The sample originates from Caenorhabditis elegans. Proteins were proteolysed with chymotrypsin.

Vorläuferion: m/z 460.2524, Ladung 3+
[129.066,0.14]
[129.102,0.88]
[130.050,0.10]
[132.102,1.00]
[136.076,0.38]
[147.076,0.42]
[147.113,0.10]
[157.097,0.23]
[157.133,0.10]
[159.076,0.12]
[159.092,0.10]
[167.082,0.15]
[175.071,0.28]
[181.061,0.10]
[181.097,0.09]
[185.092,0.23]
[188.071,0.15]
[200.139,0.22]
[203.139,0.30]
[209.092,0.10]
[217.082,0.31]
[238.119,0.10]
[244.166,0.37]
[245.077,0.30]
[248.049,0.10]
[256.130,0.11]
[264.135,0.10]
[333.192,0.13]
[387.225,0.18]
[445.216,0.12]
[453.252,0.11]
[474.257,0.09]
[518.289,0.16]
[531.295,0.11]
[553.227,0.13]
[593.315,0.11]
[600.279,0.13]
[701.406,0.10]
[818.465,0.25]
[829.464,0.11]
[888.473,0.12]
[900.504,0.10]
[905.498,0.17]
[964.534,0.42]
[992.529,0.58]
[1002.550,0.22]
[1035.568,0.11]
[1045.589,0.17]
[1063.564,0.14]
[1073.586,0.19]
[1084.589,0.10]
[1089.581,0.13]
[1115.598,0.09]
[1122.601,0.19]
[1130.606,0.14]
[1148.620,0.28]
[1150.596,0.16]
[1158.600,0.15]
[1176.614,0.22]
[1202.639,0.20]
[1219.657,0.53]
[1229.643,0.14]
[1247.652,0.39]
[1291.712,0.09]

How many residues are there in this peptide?
13 residues in total.

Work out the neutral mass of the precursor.
1377.735 Da, calculated as (m/z − 1.00728) × 3.

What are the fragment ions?
y1	132.10
y2	203.14
y4	387.23
y12	1291.71
b2	175.07
b5	445.22
b7	701.41
b8	829.46
b9	992.53
b10	1089.58
b11	1176.61
b12	1247.65
b11-18	1158.60
b12-18	1229.64
a2	147.08
a9	964.53
a11	1148.62
a12	1219.66
int. PSA-18	238.12
int. PSA	256.13
immonium Y	136.08

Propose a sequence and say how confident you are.
  SSGGRKKQYPSAL, 99%

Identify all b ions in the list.
b2, b5, b7, b8, b9, b10, b11 and b12.

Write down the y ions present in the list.
y1, y2, y4 and y12.

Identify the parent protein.
ATP-dependent RNA helicase laf-1 (laf-1, D0PV95), residues 307 to 319.

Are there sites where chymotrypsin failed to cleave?
Missed sites: 0.